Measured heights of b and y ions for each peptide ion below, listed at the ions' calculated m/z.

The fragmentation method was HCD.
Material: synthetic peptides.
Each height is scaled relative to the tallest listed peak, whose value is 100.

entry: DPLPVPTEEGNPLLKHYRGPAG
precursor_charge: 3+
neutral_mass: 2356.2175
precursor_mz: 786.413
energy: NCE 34
MZ: [213.087,244.129,301.151,326.171,379.191,423.224,457.252,522.292,604.849,620.315,661.870,690.381,754.902,757.374,819.423,869.947,885.469,918.474,968.008,998.553,1016.534,1073.076,1111.637,1208.690,1322.733,1379.754]
ab: [52,2,2,29,4,14,6,4,12,16,2,7,8,37,12,15,21,100,5,10,20,1,2,21,1,4]
annotation: ["b2","y3","y4","b3","y7++","b4","y5","b5","y11++","y6","y12++","y13++","y14++","y7","y15++","y16++","y8","y17++","y18++","y9","y19++","y20++","y10","y11","y12","y13"]

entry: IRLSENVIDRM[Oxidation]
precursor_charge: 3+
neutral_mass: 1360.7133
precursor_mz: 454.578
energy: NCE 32
MZ: [166.053,270.192,300.179,322.154,383.277,437.181,470.309,550.265,599.351,649.334,713.394,812.462]
ab: [15,9,3,12,4,72,11,79,43,7,100,16]
annotation: ["y1","b2","b5++","y2","b3","y3","b4","y4","b5","y5","b6","b7"]

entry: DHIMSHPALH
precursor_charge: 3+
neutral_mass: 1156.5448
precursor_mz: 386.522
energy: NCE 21
MZ: [156.077,219.129,253.093,269.161,287.658,331.174,340.198,361.158,366.177,396.695,437.251,445.203,453.237,501.745,574.310,584.250,661.342,721.309]
ab: [100,79,61,14,8,10,9,33,16,31,97,18,79,13,6,14,15,9]
annotation: ["y1","y4++","b2","y2","y5++","y6++","y3","b6++","b3","y7++","y4","b8++","y8++","b9++","y5","b5","y6","b6"]

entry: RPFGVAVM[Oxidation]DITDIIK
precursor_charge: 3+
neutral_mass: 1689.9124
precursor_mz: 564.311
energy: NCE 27
MZ: [147.113,254.161,260.197,279.163,314.682,364.216,373.281,401.230,437.734,458.251,482.755,488.308,495.247,532.289,557.319,567.807,589.356,602.313,628.357,659.827,702.440,716.369,727.425,817.467,874.460,964.502,989.487,1063.570,1134.608,1318.646]
ab: [11,3,8,1,17,25,4,1,16,6,32,5,15,24,27,3,42,3,100,5,17,1,65,67,4,53,11,5,2,1]
annotation: ["y1","b2","y2","b5++","b6++","b7++","y3","b3","b8++","b4","y8++","y4","b9++","y9++","b5","y10++","y5","b11++","b6","b12++","y6","b13++","b7","y7","b8","y8","b9","y9","y10","b12"]

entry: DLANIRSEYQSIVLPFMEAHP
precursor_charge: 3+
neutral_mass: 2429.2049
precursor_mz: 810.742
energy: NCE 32
MZ: [116.071,229.118,253.130,300.155,414.689,527.282,531.764,584.250,595.794,639.310,731.318,828.371,899.458,941.455,1040.523,1062.521,1190.580,1277.612,1390.696]
ab: [26,48,23,13,44,11,13,12,14,53,25,100,22,19,30,18,11,19,12]
annotation: ["y1","b2","y2","b3","y7++","b5","b9++","y5","b10++","b11++","y6","y7","b8","y8","y9","b9","b10","b11","b12"]

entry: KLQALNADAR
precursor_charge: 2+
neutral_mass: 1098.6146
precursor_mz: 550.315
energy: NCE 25
MZ: [175.119,242.186,246.156,330.177,361.183,370.245,429.725,432.220,441.282,486.267,546.263,554.366,659.347,668.409,730.384,739.446,854.473,858.443,925.510,971.527]
ab: [2,9,100,1,2,7,4,3,4,6,12,6,11,1,21,1,61,31,1,20]
annotation: ["y1","b2","y2","y6++","y3","b3","y8++","y4","b4","y9++","y5","b5","y6","b6","y7","b7","b8","y8","b9","y9"]